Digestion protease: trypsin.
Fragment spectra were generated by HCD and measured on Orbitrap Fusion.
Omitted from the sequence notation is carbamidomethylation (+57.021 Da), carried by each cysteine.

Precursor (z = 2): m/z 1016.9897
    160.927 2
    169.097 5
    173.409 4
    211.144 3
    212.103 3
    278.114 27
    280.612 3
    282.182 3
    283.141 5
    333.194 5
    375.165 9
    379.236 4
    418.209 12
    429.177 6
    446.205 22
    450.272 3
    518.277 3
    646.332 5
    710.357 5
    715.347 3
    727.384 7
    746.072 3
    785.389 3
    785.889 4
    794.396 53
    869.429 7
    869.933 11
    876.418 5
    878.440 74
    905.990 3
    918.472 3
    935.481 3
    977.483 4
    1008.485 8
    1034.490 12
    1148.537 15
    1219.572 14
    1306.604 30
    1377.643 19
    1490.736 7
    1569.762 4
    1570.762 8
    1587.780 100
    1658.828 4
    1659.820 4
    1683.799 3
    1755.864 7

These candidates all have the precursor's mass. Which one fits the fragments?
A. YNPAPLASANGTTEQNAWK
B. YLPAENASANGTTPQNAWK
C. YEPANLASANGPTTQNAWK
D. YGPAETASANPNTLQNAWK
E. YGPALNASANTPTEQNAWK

It is A, YNPAPLASANGTTEQNAWK.

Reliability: near certain
Ions assigned: 169.10 (int. PA), 211.14 (int. PL), 212.10 (int. NP), 278.11 (b2), 282.18 (int. APL), 283.14 (int. NPA), 333.19 (y2), 375.17 (b3), 379.24 (int. PAPL), 418.21 (a4), 429.18 (b4-17), 446.21 (b4), 450.27 (int. PAPLA), 518.28 (y4), 646.33 (y5), 710.36 (b7-17), 727.38 (b7), 785.39 (y15-18^2), 785.89 (y15-17^2), 794.40 (y15^2), 869.43 (y17-18^2), 869.93 (y17-17^2), 876.42 (y7), 878.44 (y17^2), 977.48 (y8), 1008.49 (parent-17^2), 1034.49 (y9), 1148.54 (y10), 1219.57 (y11), 1306.60 (y12), 1377.64 (y13), 1490.74 (y14), 1569.76 (y15-18), 1570.76 (y15-17), 1587.78 (y15), 1658.83 (y16), 1659.82 (y16+i), 1755.86 (y17)